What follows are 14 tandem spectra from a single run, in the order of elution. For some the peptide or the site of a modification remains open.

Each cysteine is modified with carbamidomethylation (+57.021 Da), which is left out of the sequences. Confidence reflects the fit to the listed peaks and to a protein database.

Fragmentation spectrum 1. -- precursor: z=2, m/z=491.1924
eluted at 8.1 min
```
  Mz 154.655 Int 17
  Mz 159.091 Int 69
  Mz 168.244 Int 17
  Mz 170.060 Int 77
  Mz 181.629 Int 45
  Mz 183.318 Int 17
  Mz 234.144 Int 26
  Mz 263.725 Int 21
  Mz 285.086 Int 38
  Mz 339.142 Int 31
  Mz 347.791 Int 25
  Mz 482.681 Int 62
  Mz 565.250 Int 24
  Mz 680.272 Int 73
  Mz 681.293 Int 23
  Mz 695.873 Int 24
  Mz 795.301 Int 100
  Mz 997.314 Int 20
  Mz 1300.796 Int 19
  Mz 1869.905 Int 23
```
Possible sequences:
* WDDSDESK (99%)
Calculated mass: 980.3723 Da | Bonds covered: 4 of 7
Annotated peaks: 234.144 is y2; 565.250 is y5; 680.272 is y6; 795.301 is y7; 482.681 is precursor-NH3++; 159.091 is Imm-W

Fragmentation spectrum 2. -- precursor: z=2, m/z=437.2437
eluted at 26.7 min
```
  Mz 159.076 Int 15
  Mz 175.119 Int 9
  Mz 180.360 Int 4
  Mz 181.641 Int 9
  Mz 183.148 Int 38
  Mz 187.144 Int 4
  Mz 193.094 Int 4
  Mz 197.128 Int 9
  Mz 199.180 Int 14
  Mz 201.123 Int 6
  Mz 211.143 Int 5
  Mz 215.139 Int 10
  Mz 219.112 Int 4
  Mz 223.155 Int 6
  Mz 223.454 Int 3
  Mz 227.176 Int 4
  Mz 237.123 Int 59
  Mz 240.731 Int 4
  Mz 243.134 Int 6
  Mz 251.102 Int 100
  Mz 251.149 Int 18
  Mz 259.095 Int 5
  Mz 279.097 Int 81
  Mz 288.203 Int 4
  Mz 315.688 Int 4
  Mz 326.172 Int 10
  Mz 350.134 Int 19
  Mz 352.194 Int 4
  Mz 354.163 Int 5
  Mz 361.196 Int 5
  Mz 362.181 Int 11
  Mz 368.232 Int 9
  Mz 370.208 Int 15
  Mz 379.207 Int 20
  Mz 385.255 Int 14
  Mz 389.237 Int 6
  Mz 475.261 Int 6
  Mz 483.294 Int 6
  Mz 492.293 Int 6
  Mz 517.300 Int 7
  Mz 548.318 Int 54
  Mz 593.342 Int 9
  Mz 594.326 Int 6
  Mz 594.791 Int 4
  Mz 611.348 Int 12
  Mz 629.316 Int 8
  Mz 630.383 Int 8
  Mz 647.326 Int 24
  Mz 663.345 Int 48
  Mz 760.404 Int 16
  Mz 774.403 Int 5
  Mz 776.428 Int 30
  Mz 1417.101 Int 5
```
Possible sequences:
* PLDYPIR (99%)
Calculated mass: 872.4756 Da | Bonds covered: 6 of 6
Annotated peaks: 175.119 is y1; 288.203 is y2; 385.255 is y3; 548.318 is y4; 663.345 is y5; 776.428 is y6; 211.143 is b2; 326.172 is b3; 368.232 is y3-NH3; 183.148 is a2

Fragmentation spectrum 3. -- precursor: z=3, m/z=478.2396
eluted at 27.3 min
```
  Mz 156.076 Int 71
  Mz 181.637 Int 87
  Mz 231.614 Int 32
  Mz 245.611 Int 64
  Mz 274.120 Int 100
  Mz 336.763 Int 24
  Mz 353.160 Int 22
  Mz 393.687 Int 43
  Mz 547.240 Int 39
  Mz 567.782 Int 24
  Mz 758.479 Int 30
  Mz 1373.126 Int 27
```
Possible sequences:
* HGTGHGIGSFLNVH (80%)
Annotated peaks: 156.076 is y1; 353.160 is b4; 245.611 is b5++; 547.240 is b6; 274.120 is b6++; 393.687 is b9-H2O++

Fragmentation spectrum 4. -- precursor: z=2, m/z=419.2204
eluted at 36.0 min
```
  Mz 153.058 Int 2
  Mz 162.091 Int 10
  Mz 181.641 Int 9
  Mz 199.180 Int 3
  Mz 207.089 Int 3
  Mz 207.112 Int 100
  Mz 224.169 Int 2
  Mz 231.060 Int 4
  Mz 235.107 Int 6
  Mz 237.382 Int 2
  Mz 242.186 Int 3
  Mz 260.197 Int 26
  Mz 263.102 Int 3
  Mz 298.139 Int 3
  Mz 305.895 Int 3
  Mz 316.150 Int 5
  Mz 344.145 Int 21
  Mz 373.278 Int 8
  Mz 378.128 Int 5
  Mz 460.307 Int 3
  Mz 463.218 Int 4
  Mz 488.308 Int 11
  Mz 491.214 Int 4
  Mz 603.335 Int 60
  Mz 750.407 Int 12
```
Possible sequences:
* SFDDILK (99%)
Calculated mass: 836.4280 Da | Bonds covered: 5 of 6
Annotated peaks: 260.197 is y2; 373.278 is y3; 488.308 is y4; 603.335 is y5; 750.407 is y6; 235.107 is b2; 242.186 is y2-H2O; 207.112 is a2; 231.060 is int(DD); 263.102 is int(FD); 344.145 is int(DDI); 378.128 is int(FDD); 491.214 is int(FDDI)

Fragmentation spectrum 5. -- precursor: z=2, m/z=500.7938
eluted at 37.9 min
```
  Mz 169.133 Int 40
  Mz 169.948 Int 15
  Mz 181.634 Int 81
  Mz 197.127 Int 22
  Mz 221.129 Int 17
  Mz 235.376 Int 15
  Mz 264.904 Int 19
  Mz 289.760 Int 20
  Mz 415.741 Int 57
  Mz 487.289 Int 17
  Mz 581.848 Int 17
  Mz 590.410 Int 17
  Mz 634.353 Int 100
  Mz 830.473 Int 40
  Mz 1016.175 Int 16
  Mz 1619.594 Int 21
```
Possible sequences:
* GIPVFGPSVK (90%)
Calculated mass: 999.5753 Da | Bonds covered: 3 of 9
Annotated peaks: 487.289 is y5; 634.353 is y6; 830.473 is y8; 415.741 is y8++; 169.133 is int(PV-CO); 197.127 is int(PV)

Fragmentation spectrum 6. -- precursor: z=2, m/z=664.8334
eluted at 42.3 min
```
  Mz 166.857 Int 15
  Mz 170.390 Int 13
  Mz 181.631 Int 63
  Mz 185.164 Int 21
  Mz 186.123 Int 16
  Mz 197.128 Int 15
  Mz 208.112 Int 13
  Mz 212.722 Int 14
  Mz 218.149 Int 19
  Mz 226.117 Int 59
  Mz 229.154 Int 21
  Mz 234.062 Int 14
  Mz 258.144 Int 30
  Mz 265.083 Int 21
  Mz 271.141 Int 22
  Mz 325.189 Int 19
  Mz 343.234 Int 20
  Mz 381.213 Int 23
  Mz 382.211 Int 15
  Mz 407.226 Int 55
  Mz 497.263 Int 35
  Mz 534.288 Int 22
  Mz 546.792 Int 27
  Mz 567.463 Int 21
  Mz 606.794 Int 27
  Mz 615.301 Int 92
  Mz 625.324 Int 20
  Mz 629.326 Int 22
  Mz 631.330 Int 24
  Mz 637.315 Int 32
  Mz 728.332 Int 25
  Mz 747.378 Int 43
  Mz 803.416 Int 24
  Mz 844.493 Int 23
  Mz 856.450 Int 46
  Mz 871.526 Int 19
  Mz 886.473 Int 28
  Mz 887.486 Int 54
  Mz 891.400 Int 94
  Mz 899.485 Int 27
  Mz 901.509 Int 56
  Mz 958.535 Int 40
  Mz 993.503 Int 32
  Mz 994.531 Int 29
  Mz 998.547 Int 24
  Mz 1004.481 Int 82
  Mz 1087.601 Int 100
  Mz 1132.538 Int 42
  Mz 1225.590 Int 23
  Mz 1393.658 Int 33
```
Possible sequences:
* VPQIYENFYR (99%)
Calculated mass: 1327.6561 Da | Bonds covered: 5 of 9
Annotated peaks: 728.332 is y5; 891.400 is y6; 1004.481 is y7; 1132.538 is y8; 615.301 is y9++; 197.128 is b2; 325.189 is b3

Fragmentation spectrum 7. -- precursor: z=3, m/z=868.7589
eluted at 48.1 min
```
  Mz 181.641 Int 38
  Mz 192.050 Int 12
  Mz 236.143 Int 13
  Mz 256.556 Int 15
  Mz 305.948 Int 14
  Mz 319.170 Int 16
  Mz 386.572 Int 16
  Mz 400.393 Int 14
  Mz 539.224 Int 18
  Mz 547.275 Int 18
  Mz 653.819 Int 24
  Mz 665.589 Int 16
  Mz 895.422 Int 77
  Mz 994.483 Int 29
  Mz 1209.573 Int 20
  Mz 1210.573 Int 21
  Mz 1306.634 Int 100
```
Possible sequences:
* SIGNELVNGNQATPSQVGQYIDSGR (90%)
Calculated mass: 2603.2576 Da | Bonds covered: 6 of 24
Annotated peaks: 319.170 is y3; 547.275 is y5; 895.422 is y8; 994.483 is y9; 1209.573 is y11; 1306.634 is y12; 653.819 is y12++; 1210.573 is y11 13C

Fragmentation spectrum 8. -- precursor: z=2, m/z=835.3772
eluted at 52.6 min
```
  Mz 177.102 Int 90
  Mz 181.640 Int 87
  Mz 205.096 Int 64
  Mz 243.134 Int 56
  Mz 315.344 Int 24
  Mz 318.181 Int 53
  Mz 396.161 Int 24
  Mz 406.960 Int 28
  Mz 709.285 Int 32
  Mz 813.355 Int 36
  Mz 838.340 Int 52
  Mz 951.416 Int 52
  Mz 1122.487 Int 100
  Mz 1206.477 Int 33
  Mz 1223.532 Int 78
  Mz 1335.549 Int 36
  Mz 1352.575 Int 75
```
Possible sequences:
* GFLETGNLEDHFYQ (99%)
Calculated mass: 1668.7420 Da | Bonds covered: 7 of 13
Annotated peaks: 709.285 is y5; 838.340 is y6; 951.416 is y7; 1122.487 is y9; 1223.532 is y10; 1352.575 is y11; 205.096 is b2; 318.181 is b3; 1335.549 is y11-NH3; 177.102 is a2; 243.134 is int(LE)

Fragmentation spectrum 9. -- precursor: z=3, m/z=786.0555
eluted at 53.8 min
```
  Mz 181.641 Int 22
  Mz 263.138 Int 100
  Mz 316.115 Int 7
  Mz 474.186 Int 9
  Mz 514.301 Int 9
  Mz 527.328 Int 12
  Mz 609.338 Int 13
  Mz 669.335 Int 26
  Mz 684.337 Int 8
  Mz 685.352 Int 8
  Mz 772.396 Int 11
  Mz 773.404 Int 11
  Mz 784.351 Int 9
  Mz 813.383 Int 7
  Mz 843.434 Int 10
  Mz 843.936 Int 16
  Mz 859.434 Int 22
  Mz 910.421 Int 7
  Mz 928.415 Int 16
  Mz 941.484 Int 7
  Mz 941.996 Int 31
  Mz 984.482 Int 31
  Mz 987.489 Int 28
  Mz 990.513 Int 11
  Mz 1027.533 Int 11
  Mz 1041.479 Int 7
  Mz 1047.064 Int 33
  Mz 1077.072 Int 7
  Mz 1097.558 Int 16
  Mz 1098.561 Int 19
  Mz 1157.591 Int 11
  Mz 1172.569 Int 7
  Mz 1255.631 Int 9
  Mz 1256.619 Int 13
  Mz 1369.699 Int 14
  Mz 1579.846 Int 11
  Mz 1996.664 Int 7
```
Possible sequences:
* HTFQGIEDLGTGIQSYGYITR (90%)
Calculated mass: 2355.1495 Da | Bonds covered: 8 of 20
Annotated peaks: 609.338 is y5; 772.396 is y6; 859.434 is y7; 987.489 is y8; 1157.591 is y10; 684.337 is b6; 813.383 is b7; 928.415 is b8; 1369.699 is b13; 685.352 is b13++; 910.421 is b8-H2O

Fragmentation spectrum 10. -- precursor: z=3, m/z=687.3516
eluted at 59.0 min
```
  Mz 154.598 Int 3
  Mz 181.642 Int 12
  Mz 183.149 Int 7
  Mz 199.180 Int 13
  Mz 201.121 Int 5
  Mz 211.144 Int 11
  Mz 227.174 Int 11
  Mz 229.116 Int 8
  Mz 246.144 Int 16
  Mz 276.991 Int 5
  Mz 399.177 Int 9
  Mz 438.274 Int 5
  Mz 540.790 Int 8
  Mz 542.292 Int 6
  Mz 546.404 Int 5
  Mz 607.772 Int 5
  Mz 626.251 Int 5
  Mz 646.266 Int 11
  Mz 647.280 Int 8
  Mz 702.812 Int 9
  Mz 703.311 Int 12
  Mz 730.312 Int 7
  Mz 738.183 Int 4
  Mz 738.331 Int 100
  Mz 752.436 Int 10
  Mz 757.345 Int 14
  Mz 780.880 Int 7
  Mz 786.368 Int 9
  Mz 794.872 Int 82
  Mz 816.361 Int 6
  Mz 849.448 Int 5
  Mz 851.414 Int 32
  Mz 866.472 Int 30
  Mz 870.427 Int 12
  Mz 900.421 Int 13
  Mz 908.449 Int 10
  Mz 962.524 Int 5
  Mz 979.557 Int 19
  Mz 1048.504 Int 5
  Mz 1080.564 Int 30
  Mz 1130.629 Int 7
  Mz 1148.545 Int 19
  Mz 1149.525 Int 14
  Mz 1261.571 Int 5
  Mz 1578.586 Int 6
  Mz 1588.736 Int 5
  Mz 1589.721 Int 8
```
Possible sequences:
* FNHFTEERDDIAILLIN (90%)
Calculated mass: 2059.0375 Da | Bonds covered: 7 of 16
Annotated peaks: 246.144 is y2; 399.177 is b3; 646.266 is b10++; 702.812 is b11++; 738.331 is b12++; 1588.736 is b13; 794.872 is b13++; 851.414 is b14++; 229.116 is y2-NH3; 199.180 is int(IL-CO); 227.174 is int(IL); 703.311 is b11++ 13C

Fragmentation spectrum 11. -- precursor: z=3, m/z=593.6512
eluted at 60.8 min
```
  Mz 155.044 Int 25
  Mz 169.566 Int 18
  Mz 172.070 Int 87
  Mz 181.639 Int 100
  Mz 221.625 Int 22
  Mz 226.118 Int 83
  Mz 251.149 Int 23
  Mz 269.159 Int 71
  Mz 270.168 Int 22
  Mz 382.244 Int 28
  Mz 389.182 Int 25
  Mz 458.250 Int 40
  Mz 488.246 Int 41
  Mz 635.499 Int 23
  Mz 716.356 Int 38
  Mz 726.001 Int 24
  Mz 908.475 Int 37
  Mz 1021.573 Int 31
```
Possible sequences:
* GNVPQYVIDNSPLLHL (90%)
Calculated mass: 1777.9363 Da | Bonds covered: 5 of 15
Annotated peaks: 269.159 is y2; 382.244 is y3; 908.475 is y8; 1021.573 is y9; 172.070 is b2; 251.149 is y2-H2O; 155.044 is b2-NH3; 389.182 is int(PQY); 488.246 is int(VPQY); 716.356 is int(PQYVID)

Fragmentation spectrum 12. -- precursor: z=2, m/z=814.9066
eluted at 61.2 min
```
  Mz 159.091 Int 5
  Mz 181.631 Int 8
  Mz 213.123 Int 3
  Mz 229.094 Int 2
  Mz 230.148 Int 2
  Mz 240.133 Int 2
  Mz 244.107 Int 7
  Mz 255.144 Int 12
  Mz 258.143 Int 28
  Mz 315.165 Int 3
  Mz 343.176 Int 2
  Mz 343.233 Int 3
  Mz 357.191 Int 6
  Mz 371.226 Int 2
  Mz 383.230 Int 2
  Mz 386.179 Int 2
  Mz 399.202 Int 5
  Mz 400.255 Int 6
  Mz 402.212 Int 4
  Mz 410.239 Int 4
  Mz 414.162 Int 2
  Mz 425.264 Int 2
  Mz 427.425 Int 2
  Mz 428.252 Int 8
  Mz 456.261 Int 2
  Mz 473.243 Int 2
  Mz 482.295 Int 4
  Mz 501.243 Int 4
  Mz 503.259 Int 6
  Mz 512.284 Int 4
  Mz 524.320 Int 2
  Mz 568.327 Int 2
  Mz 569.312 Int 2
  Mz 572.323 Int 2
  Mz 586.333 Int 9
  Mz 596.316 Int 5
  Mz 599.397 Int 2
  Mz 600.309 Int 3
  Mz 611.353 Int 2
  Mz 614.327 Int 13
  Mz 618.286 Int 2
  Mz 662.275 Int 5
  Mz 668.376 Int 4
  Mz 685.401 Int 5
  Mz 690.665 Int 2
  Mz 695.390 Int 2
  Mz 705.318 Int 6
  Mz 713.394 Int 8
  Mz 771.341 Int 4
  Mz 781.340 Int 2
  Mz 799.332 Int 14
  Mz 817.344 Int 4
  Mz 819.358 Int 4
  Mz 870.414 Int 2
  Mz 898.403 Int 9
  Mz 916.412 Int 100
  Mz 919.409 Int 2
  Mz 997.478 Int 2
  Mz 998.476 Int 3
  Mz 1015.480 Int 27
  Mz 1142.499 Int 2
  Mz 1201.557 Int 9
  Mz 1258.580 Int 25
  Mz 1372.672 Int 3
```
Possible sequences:
* SGLLGWVPNSDTFHV (99%)
Calculated mass: 1627.7995 Da | Bonds covered: 11 of 14
Annotated peaks: 255.144 is y2; 402.212 is y3; 503.259 is y4; 618.286 is y5; 705.318 is y6; 819.358 is y7; 916.412 is y8; 1015.480 is y9; 1201.557 is y10; 1258.580 is y11; 258.143 is b3; 371.226 is b4; 428.252 is b5; 614.327 is b6; 713.394 is b7; 898.403 is y8-H2O; 997.478 is y9-H2O; 240.133 is b3-H2O; 410.239 is b5-H2O; 596.316 is b6-H2O; 695.390 is b7-H2O; 230.148 is a3; 343.233 is a4; 400.255 is a5; 586.333 is a6; 685.401 is a7; 244.107 is int(GW); 343.176 is int(GWV); 357.191 is int(LGW); 386.179 is int(TFH); 414.162 is int(PNSD); 456.261 is int(LGWV); 662.275 is int(PNSDTF); 159.091 is Imm-W

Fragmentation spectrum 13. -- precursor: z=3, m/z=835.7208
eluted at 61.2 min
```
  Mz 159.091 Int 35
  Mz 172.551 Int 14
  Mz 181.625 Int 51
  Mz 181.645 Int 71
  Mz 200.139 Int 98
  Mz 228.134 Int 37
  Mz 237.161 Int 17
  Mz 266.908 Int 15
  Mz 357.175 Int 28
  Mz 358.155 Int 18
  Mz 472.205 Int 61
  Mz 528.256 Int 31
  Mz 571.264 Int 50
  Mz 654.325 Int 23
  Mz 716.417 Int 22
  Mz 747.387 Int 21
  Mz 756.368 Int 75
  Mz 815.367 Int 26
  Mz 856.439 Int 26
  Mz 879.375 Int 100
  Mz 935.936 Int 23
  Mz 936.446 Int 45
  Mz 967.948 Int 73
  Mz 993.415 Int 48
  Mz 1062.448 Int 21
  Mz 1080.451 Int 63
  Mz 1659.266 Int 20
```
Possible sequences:
* NIEDVPPFWLDVSNPTEEEM(+15.99)K (90%)
Calculated mass: 2504.1417 Da | Bonds covered: 7 of 20
Annotated peaks: 879.375 is y7; 993.415 is y8; 1080.451 is y9; 967.948 is y16++; 228.134 is b2; 357.175 is b3; 472.205 is b4; 571.264 is b5; 1062.448 is y9-H2O; 200.139 is a2; 528.256 is int(PPFW); 756.368 is int(PPFWLD); 159.091 is Imm-W

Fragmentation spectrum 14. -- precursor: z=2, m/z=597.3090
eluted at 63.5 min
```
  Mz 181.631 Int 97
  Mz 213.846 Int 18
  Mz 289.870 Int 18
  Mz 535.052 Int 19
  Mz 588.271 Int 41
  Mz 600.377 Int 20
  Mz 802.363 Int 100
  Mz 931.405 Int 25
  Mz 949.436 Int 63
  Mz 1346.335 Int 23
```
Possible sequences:
* TPELM(+15.99)VDFII (60%)
Annotated peaks: 588.271 is b5; 802.363 is b7; 949.436 is b8; 931.405 is b8-H2O

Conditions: The sample was taken from Saccharomyces cerevisiae. Sample details: strain: BY4741; material: isolated vacuoles; genotype: wild type; time: stationary phase. Protein cleavage by trypsin. Spectra were recorded on Orbitrap Eclipse using HCD fragmentation.